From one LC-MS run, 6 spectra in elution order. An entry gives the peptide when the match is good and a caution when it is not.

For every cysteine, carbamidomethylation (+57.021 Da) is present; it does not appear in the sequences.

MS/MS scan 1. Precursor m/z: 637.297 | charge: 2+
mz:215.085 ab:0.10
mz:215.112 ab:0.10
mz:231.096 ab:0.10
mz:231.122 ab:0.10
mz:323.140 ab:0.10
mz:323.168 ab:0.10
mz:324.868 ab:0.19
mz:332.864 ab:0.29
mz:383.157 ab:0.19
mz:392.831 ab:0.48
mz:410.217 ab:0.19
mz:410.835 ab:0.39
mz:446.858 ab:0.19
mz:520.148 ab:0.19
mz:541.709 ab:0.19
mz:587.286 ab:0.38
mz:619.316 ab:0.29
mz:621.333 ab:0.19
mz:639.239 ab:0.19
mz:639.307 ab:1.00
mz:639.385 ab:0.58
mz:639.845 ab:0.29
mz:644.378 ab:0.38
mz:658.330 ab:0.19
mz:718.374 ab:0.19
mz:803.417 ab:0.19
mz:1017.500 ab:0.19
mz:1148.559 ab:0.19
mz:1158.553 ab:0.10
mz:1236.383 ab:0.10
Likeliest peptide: unknown

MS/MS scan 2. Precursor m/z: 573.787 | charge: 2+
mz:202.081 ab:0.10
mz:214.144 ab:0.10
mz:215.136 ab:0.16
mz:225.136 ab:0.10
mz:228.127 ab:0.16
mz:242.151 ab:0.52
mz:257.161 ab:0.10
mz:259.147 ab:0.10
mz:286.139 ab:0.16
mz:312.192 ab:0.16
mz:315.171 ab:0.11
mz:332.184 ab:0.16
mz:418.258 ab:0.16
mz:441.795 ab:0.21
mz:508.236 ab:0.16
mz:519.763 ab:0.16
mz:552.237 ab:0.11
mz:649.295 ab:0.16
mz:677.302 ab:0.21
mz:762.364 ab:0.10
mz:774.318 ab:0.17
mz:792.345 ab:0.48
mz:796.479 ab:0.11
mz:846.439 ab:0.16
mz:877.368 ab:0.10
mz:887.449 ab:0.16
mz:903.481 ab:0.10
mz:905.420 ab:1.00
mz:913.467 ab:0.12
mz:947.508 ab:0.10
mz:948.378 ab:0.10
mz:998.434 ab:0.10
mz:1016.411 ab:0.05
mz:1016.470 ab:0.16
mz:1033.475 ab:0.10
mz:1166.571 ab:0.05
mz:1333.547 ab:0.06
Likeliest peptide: LQIDTEDGQK
Match confidence: 90%
Monoisotopic mass: 1145.5564 Da; Matched intensity: 48%; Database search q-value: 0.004
Ion assignments:
- 242.151: b2
- 257.161: y2-H2O
- 315.171: y3-NH3
- 508.236: y9-H2O++
- 677.302: y6
- 774.318: y7-H2O
- 792.345: y7
- 905.420: y8
- 1016.470: y9-NH3
- 1033.475: y9

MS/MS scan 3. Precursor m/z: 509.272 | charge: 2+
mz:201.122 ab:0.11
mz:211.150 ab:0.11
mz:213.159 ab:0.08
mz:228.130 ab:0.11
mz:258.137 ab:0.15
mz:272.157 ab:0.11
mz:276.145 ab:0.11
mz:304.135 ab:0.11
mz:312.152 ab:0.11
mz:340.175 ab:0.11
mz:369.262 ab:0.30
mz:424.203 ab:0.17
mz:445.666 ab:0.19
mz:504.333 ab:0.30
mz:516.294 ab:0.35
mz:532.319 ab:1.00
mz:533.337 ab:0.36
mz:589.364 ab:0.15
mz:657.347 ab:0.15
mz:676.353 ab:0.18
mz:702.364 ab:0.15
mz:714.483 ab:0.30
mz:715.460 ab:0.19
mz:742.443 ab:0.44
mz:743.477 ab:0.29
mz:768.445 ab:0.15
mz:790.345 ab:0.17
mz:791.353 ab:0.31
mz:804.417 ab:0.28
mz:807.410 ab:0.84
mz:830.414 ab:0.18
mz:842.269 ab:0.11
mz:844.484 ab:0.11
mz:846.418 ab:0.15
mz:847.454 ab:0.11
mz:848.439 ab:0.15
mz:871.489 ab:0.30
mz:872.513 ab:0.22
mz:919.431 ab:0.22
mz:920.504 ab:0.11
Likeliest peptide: no confident match

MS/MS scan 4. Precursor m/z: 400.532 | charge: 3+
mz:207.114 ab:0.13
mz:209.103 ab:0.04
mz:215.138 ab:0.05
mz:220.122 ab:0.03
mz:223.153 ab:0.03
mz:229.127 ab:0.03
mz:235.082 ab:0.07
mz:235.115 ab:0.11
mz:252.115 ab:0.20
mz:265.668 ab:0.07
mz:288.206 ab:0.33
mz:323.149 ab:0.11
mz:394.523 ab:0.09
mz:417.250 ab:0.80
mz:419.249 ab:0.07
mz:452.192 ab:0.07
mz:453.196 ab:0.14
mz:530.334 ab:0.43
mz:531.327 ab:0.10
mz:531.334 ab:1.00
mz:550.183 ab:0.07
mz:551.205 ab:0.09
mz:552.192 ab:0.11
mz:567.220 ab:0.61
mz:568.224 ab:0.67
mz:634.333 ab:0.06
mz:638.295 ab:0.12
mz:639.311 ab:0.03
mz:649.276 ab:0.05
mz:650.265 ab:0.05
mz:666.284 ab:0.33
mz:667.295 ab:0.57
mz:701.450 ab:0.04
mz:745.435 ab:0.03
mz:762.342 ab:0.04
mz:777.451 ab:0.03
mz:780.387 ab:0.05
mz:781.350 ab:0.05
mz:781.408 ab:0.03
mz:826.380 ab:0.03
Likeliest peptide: unknown

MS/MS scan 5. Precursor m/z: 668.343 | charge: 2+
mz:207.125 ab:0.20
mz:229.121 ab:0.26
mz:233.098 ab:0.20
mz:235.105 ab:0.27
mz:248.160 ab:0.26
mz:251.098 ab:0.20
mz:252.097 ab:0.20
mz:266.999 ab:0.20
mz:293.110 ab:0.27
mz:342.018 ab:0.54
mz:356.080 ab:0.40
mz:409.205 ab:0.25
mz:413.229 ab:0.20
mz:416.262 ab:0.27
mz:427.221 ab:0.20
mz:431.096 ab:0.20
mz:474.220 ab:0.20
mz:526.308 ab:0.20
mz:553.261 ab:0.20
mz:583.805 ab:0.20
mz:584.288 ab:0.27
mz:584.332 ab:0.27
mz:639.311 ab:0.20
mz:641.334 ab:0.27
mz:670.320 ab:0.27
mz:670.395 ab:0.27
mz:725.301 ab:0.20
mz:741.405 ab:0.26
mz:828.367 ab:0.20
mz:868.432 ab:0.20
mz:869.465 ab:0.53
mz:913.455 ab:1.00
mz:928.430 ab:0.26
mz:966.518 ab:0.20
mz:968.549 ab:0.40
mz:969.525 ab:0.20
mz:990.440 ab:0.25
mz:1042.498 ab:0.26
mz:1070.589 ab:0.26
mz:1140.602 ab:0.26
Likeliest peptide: no confident match

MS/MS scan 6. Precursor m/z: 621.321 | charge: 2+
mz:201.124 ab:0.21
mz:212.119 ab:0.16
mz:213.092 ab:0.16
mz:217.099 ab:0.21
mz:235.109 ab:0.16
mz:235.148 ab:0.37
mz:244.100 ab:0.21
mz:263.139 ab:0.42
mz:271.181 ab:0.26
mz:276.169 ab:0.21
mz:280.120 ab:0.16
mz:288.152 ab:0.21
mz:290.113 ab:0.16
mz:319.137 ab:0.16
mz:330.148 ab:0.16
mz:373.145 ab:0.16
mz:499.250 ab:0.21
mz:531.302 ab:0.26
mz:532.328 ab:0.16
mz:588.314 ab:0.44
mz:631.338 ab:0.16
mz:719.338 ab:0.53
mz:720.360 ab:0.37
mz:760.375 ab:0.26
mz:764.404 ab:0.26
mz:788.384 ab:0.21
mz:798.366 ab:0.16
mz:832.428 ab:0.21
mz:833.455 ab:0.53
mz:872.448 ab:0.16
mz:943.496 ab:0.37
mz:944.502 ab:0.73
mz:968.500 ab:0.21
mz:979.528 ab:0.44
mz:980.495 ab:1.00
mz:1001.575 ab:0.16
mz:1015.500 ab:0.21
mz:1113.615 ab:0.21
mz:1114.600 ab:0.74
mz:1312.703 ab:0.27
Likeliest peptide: YVFLMGLQDR
Match confidence: 85%
Monoisotopic mass: 1240.6274 Da; Matched intensity: 17%; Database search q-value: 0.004
Ion assignments:
- 235.148: a2
- 263.139: b2
- 588.314: y5
- 719.338: y6
- 832.428: y7

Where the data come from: This sample is of Oncorhynchus mykiss origin. Sample conditions: material: posterior intestinal mucosa; treatment: Yersinia ruckeri biotype 2 (A7959-11) bath exposure; time: 3 days post exposure; extract: FASP tryptic digest. Enzyme: trypsin. The measurements were made on TripleTOF 5600.